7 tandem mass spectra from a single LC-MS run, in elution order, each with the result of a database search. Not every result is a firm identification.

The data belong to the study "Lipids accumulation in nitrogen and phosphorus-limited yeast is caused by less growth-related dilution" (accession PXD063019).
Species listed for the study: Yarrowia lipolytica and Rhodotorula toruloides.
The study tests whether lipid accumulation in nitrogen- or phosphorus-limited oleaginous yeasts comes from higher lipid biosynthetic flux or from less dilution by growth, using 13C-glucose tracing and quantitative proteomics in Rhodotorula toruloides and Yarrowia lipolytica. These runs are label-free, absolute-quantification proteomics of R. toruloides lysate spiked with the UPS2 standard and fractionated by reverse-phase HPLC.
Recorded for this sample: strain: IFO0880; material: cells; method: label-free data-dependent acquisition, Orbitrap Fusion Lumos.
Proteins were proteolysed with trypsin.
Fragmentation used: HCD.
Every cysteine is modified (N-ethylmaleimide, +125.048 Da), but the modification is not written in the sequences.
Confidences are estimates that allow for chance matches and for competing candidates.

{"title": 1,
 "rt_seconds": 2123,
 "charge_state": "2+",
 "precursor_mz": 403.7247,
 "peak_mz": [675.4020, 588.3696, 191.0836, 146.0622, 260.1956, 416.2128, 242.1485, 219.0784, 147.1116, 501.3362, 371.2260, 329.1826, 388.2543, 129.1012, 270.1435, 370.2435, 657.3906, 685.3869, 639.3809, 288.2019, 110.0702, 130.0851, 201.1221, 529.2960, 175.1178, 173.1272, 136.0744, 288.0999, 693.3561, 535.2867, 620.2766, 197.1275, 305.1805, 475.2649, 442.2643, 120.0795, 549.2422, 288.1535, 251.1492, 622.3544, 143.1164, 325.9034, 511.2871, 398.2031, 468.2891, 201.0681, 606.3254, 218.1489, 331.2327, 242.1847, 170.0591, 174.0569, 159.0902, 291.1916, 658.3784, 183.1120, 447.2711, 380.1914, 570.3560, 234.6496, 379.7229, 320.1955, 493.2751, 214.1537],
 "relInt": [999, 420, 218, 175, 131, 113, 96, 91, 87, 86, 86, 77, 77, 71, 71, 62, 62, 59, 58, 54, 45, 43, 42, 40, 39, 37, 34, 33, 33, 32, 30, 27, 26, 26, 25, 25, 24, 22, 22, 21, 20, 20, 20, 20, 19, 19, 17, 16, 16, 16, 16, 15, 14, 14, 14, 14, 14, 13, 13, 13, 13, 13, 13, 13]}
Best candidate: MSSLQLK (prob. 98%)
Molecular formula: C34H63N9O11S
Calculated monoisotopic mass: 805.4368 Da
Bonds covered: 6 of 6
Annotation:
ion	m/z
y6	675.4020
y5	588.3696
a2	191.0836
y2	260.1956
int SSLQ	416.2128
int LQ	242.1485
b2	219.0784
y1	147.1116
y4	501.3362
y3-17	371.2260
int SLQ	329.1826
y3	388.2543
y1-18	129.1012
int SSL-18	270.1435
y3-18	370.2435
y6-18	657.3906
y1-17	130.0851
int SL	201.1221
int SL-28	173.1272
b3-18	288.0999
int SLQL	442.2643
int SSL	288.1535
b2-18	201.0681
y2-18	242.1847
y6-17	658.3784
int SL-18	183.1120
y5-18	570.3560
int LQ-28	214.1537

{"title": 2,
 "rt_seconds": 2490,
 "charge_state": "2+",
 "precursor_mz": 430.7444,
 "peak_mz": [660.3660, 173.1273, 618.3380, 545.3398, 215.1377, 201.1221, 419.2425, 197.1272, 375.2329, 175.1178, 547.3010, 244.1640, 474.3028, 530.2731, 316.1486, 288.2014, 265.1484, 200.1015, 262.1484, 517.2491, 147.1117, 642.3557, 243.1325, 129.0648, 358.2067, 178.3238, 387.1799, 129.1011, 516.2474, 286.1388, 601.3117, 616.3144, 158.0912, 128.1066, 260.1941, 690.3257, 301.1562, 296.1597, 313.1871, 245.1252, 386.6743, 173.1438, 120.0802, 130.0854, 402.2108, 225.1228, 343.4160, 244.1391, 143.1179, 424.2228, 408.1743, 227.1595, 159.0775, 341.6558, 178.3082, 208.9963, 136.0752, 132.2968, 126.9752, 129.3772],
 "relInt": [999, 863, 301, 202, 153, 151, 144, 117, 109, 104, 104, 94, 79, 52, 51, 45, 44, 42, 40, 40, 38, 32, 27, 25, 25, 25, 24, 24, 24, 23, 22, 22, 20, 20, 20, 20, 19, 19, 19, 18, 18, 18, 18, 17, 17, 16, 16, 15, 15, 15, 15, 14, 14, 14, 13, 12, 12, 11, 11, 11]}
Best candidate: SIDAVLSR (prob. 95%)
Molecular formula: C36H65N11O13
Calculated monoisotopic mass: 859.4763 Da
Bonds covered: 6 of 7
Annotation:
ion	m/z
y6	660.3660
a2	173.1273
y5	545.3398
b2	201.1221
y3	375.2329
y1	175.1178
y4	474.3028
b3	316.1486
y2	262.1484
y6-18	642.3557
y3-17	358.2067
b4	387.1799
int DAV	286.1388
y1-17	158.0912
y2-17	245.1252
y2-18	244.1391

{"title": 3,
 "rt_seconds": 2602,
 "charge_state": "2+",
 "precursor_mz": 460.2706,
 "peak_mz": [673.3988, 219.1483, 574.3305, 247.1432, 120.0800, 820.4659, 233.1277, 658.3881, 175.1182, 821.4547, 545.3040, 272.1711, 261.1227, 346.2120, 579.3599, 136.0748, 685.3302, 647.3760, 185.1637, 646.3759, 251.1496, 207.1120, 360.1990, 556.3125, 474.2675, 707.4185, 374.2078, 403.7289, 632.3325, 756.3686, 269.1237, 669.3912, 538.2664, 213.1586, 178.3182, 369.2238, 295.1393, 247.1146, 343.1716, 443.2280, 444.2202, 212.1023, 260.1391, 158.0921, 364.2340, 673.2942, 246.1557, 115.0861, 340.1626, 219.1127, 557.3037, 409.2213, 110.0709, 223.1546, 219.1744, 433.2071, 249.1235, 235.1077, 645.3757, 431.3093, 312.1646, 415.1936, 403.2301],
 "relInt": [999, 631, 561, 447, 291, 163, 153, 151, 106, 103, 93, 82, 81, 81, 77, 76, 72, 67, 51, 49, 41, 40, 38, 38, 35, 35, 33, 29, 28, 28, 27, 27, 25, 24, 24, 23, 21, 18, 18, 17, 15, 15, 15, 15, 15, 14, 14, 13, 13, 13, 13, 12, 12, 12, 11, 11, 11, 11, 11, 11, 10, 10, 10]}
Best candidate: VFVITNAR (prob. 90%)
Molecular formula: C42H70N12O11
Calculated monoisotopic mass: 918.5287 Da
Bonds covered: 6 of 7
Annotation:
ion	m/z
y6	673.3988
a2	219.1483
y5	574.3305
b2	247.1432
immonium F	120.0800
y7	820.4659
y1	175.1182
b3	346.2120
int VI-28	185.1637
y3	360.1990
int VI	213.1586
y3-17	343.1716
y4-17	444.2202
y1-17	158.0921
y2	246.1557
y5-17	557.3037

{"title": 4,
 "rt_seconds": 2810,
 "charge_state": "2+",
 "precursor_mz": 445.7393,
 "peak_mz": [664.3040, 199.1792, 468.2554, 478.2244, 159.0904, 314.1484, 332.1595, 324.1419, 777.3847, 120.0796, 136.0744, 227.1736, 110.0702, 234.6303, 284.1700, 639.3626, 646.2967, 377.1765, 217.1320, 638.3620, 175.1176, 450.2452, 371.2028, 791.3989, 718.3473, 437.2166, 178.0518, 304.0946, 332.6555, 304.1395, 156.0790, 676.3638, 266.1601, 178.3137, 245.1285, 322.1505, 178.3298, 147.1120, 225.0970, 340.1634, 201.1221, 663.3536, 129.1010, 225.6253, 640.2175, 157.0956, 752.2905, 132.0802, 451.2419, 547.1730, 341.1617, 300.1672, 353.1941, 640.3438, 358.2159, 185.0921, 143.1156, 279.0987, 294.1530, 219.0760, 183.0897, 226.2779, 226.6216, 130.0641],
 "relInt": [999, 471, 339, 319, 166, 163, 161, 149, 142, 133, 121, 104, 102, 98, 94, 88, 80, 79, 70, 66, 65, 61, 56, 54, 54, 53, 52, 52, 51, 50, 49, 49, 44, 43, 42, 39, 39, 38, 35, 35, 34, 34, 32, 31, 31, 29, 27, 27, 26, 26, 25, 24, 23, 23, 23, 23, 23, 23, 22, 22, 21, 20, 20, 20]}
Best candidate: LLWTSDR (prob. 75%)
Annotation:
ion	m/z
y5	664.3040
a2	199.1792
y4	478.2244
immonium W	159.0904
y5-17^2	324.1419
y6	777.3847
b2	227.1736
y5-18	646.2967
y3	377.1765
y1	175.1176
y5^2	332.6555
int LW	300.1672

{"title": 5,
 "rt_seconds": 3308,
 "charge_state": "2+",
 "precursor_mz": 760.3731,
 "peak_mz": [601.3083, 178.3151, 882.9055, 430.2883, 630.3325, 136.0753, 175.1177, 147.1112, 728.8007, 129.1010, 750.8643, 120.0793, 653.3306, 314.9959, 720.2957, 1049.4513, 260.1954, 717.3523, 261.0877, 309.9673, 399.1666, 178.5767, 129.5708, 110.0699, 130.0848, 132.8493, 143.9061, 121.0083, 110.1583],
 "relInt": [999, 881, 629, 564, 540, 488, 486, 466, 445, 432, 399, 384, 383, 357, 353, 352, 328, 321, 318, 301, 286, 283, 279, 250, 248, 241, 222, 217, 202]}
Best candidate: not identified

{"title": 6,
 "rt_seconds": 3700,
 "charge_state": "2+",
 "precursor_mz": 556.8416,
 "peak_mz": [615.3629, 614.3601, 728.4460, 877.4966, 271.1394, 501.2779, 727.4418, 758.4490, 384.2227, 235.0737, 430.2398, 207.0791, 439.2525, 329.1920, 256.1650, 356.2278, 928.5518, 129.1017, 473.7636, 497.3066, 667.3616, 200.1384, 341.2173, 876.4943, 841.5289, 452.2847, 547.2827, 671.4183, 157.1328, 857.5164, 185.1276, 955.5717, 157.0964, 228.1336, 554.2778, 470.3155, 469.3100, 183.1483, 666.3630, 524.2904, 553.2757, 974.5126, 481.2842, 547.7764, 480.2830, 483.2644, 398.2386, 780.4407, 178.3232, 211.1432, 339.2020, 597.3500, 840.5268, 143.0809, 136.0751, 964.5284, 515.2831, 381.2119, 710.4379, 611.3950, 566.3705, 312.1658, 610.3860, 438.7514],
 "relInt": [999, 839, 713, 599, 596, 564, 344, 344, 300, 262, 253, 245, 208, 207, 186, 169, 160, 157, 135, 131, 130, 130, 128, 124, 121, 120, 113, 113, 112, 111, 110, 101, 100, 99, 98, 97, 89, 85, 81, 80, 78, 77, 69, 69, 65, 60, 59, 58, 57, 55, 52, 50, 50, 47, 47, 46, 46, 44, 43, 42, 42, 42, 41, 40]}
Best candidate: ALAVSGLAVVGR (prob. 70%)
Annotation:
ion	m/z
y8	758.4490
b3	256.1650
y10	928.5518
y7	671.4183
a2	157.1328
y9	857.5164
b2	185.1276
Probably mixed in: GVNLLIATPGR (2+), giving b2 157.0964, b3 271.1394, y3 329.1920, b4 384.2227, y4 430.2398, b5 497.3066, y5 501.2779, b6 610.3860, y6 614.3601, y7 727.4418, y8 840.5268

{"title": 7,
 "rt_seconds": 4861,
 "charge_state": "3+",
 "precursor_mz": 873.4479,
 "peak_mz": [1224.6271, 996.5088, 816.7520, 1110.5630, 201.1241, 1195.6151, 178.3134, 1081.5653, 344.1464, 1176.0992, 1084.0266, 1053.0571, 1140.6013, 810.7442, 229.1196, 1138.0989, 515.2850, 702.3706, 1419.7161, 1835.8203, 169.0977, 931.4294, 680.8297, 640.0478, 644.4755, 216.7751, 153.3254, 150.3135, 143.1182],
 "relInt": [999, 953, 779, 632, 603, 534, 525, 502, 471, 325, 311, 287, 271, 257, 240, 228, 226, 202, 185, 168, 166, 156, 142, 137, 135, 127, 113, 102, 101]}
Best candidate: no confident match